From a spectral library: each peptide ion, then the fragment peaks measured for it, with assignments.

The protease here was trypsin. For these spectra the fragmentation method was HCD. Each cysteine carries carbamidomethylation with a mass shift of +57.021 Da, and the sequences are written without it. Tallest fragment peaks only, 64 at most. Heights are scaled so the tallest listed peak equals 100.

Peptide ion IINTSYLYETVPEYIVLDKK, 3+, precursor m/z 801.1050
173.129 [9]
175.119 [25]
185.165 [9]
187.145 [22]
199.181 [87] = a2
200.143 [9]
215.140 [19]
216.099 [17]
217.082 [10]
227.103 [15]
227.176 [21] = b2
228.134 [9]
249.160 [8]
255.149 [10]
258.091 [12]
272.176 [34]
275.209 [18] = y2
285.121 [10]
293.114 [10]
300.171 [10]
330.167 [8]
341.218 [8] = b3
357.160 [17]
364.190 [9] = internal-SYL
376.149 [10]
390.166 [15] = internal-PEY
448.183 [13]
470.242 [16]
503.244 [10]
503.325 [13] = y4
549.247 [15]
552.822 [31] = y9²⁺
602.401 [8]
620.287 [28]
675.283 [8]
692.363 [15] = b6
707.315 [71]
773.352 [17]
830.426 [21]
831.440 [12]
873.423 [12]
878.537 [16] = y7
886.439 [24]
893.398 [20]
894.399 [27]
950.411 [60]
951.422 [69]
968.481 [9]
969.509 [10]
985.503 [10]
986.497 [15]
1097.473 [32]
1099.509 [20]
1100.543 [8]
1104.631 [100] = y9
1203.702 [12] = y10
1227.529 [15]
1301.664 [18]
1304.747 [19] = y11
1314.571 [16]
1414.639 [9]
1415.641 [15]
1433.797 [18] = y12
1596.868 [17] = y13
ID confidence: 99%

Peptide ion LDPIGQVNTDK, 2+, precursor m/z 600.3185
129.103 [59] = y1-H2O
130.086 [19] = y1-NH3
133.043 [21]
136.076 [30]
137.096 [4]
147.113 [36] = y1
155.117 [5]
159.092 [9]
167.083 [13]
169.097 [7]
169.136 [6]
173.128 [5]
175.119 [7]
177.653 [5]
178.056 [5]
183.115 [11]
183.150 [69]
184.072 [6]
184.109 [11]
185.165 [12]
186.125 [28]
201.124 [16] = a2
203.104 [21]
210.026 [13]
211.145 [16]
212.067 [6]
214.120 [12]
215.140 [11]
226.120 [7]
229.094 [11]
229.120 [11] = b2
243.081 [6]
244.133 [6] = y2-H2O
259.104 [6]
261.156 [9]
262.141 [9] = y2
285.154 [5]
288.203 [8]
326.171 [9] = b3
328.163 [7]
363.192 [6] = y3
403.114 [16]
466.231 [7]
477.232 [16] = y4
486.262 [48] = y9²⁺
553.266 [8]
560.290 [6]
576.305 [6] = y5
629.318 [13]
650.289 [7]
667.307 [19]
761.381 [100] = y7
780.392 [14]
783.415 [9]
785.406 [20]
844.444 [5]
874.463 [22] = y8
930.728 [5]
940.438 [15]
956.457 [6]
971.506 [29] = y9
972.524 [12]
ID confidence: 99%